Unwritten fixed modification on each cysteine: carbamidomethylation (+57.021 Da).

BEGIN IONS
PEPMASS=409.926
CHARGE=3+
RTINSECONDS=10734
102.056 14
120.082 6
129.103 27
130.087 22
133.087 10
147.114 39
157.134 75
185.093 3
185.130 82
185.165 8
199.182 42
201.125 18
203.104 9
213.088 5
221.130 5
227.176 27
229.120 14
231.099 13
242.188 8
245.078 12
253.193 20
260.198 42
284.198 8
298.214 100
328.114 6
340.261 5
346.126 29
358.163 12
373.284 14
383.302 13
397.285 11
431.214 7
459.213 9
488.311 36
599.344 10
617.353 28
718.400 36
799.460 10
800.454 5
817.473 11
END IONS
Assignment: ALLLVTEDILK, probability 99%
Elemental formula: C57H102N12O17 | Intensity explained: 89% | Backbone bonds with an ion: 9 of 10 | Protein match: Glycine N-acyltransferase-like protein 1 (GLYATL1, Q969I3) | Location: 130-140 | Neutral mass: 1226.756 Da | Order taken from the database: A1-L2
Peak identities:
imm E: 102.056
y1-H2O: 129.103
y1-NH3: 130.087
y1: 147.114
a2: 157.134
b2: 185.130
int LL-CO: 199.182
int VT: 201.125
int TE-CO: 203.104
int TE-H2O: 213.088
int LL: 227.176
int DI: 229.120
int TE: 231.099
y2-H2O: 242.188
int ED: 245.078
y2: 260.198
b3: 298.214
int TED-H2O: 328.114
int LLL: 340.261
int TED: 346.126
int EDI: 358.163
y3: 373.284
int TEDI: 459.213
y4: 488.311
y5-H2O: 599.344
y5: 617.353
y6: 718.400
y7-H2O: 799.460
y7: 817.473

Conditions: The sample under study is from Homo sapiens. Sample conditions: method: Q Exactive, LC-MS/MS. Digested with trypsin. Fragmentation mode: HCD.